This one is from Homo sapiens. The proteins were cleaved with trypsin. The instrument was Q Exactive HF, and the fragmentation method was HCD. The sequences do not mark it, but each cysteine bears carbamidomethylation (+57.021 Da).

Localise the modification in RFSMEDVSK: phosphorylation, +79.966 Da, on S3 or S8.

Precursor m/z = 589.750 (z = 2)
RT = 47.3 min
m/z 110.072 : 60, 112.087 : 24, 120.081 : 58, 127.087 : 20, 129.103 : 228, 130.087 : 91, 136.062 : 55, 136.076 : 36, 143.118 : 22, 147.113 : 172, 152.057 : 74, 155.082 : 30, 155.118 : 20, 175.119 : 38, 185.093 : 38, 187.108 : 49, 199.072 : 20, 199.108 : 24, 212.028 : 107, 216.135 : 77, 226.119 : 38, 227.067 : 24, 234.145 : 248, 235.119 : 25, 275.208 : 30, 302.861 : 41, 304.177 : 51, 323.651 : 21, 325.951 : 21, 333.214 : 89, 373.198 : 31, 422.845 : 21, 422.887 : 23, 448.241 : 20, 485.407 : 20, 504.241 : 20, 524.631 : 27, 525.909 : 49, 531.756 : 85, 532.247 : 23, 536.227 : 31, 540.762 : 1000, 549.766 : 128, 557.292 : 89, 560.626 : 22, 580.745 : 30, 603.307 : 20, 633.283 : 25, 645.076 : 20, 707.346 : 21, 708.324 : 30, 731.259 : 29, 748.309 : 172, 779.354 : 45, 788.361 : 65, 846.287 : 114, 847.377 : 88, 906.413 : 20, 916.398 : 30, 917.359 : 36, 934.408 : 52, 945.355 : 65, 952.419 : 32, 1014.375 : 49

The peptide is RFS[+79.9663]MEDVSK, with the modification on S3. ion(s): y2 at 234.145, y3 at 333.214 and b6 at 846.287 | fits: S3 | does not fit: S8.

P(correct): 99%
Fragment ions: 540.76 [p-H3PO4^2+], 234.15 [y2], 129.10 [y1-H2O], 147.11 [y1], 748.31 [b6-H3PO4], 846.29 [b6], 130.09 [y1-NH3], 333.21 [y3], 847.38 [b7-H3PO4], 216.14 [y2-H2O], 945.36 [b7], 120.08 [imm. F], 934.41 [b8-H3PO4], 304.18 [b2], 1014.38 [b8-H2O], 187.11 [int(VS)], 917.36 [a7], 373.20 [b3-H3PO4], 580.75 [p-H2O^2+], 708.32 [y6], 731.26 [b5], 633.28 [b5-H3PO4], 112.09 [imm. R-NH3], 448.24 [y4], 504.24 [b4-H3PO4]